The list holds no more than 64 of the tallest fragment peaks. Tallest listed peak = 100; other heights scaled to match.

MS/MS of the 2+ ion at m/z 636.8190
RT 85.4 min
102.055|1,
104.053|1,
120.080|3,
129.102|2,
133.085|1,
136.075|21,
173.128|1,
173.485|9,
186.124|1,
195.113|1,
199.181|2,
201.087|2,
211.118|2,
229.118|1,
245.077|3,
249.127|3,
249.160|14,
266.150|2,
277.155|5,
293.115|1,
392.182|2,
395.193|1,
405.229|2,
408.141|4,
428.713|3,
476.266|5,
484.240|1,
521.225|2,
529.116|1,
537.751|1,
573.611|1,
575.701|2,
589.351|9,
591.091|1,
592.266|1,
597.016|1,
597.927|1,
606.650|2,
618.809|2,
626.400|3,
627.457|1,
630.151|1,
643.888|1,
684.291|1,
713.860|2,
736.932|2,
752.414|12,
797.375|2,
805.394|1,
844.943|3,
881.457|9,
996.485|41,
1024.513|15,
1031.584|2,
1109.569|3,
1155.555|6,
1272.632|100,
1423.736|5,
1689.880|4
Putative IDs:
* YLDEYIARMV [99%]
Calculated mass: 1271.6220 Da; Precursor error: +1.1 ppm; Cleavages seen: 9 of 9; From protein: Tuberin (TSC2, P49815); Protein positions: 190-199; Stretches of unproven order: none
Fragment assignments: prec at 1272.63, y8 at 996.49, immonium Y at 136.08, b8 at 1024.51, a2 at 249.16, y6 at 752.41, y5 at 589.35, y7 at 881.46, b9 at 1155.56, y4 at 476.27, b2 at 277.16, DEY internal at 408.14, DE internal at 245.08, y9 at 1109.57, y2 at 249.13, b4 at 521.23, y3 at 405.23, b3 at 392.18, b6 at 797.38, b5 at 684.29, EY internal at 293.12, LD internal at 229.12, immonium E at 102.06, immonium M at 104.05

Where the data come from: The sample is from Homo sapiens. Sample details: run type: fraction series; strain: SK-N-MC expressing HLA-A*02:01; material: cells; health: Ewing sarcoma; treatment: untreated; extract: HLA class I peptides (bb7.2 immunoprecipitation); fraction: 2. The workflow contained no protease digestion step. Spectra from Orbitrap Fusion.